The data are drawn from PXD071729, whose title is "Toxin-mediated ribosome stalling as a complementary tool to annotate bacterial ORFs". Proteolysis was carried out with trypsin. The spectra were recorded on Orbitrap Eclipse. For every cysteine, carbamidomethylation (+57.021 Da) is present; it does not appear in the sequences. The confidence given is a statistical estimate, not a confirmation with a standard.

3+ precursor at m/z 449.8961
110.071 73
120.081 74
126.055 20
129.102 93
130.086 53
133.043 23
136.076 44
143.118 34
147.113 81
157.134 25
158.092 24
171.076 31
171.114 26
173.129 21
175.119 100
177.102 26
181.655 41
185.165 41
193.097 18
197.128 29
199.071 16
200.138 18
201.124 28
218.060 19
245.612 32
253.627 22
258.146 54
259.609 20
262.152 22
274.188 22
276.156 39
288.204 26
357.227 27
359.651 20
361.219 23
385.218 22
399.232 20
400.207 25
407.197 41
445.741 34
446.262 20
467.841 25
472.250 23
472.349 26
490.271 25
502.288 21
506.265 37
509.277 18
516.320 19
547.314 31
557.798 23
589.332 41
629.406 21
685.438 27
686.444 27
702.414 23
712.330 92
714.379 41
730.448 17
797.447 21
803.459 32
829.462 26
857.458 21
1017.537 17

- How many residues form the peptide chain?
  The peptide is 12 residues long.

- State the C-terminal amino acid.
  Lysine [K].

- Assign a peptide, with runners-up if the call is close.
  CGIGYLHTGIEK
Probability correct: 99%

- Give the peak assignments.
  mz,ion
147.113,y1
276.156,y2
446.262,y4
547.314,y5
797.447,y7
399.232,y7++
1017.537,y9
509.277,y9++
218.060,b2
129.102,y1-H2O
130.086,y1-NH3
258.146,y2-H2O
472.250,y8-NH3++
133.043,a1
110.071,immonium H
136.076,immonium Y

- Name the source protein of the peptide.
  NADH-quinone oxidoreductase subunit D (nuoD, P9WJH5), residues 70 to 81.

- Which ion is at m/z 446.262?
  m/z: 446.262 | Ion: y4 | Description: the last 4 residues (GIEK), charge 1+

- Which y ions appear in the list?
  y1, y2, y4, y5, y7 and y9.

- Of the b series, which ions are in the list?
  b2.